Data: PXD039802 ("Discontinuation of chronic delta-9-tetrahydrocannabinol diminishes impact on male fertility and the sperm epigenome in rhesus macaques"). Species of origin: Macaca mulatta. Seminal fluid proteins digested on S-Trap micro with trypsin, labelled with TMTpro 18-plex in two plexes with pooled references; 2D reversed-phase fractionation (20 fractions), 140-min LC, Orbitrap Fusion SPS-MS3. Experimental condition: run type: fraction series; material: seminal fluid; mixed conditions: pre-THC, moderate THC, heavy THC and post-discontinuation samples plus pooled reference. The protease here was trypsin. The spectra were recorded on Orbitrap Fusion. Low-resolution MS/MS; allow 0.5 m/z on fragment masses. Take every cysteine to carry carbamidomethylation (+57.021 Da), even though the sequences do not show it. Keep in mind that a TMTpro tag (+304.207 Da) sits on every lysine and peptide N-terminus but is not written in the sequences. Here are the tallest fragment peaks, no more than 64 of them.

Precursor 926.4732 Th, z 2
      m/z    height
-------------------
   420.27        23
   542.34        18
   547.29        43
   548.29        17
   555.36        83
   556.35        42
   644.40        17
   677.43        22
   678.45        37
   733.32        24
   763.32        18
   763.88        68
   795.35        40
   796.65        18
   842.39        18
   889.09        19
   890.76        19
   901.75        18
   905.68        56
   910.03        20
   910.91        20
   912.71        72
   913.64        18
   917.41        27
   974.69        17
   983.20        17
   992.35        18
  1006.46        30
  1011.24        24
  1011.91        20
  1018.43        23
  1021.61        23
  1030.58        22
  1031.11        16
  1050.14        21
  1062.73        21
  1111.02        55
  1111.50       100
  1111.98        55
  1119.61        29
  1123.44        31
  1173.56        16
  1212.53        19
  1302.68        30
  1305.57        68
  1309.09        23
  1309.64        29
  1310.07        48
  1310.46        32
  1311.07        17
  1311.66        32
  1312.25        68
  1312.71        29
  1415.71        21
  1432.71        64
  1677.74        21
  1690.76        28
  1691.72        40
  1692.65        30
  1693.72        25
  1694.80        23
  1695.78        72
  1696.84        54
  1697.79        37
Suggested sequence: DQNTGWIGELGAMR, 0.90
Molecular formula: C73[13C]7H127N21[15N]2O25S
Error: +2.6 ppm
Bond coverage: 7 of 13
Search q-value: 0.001
Protein's organism: Macaca mulatta
Residues whose order the peaks leave open: N3-T4, G5-W6, G8-E9, L10-M13
Fragment assignments: 420.27 = b1, 547.29 = y5, 548.29 = b2, 644.40 = b3-H2O, 733.32 = y7, 763.32 = b4, 917.41 = prec-H2O 2+, 1006.46 = b6, 1119.61 = b7, 1173.56 = y11-NH3, 1305.57 = b9, 1415.71 = y13-NH3, 1432.71 = y13, 1677.74 = b13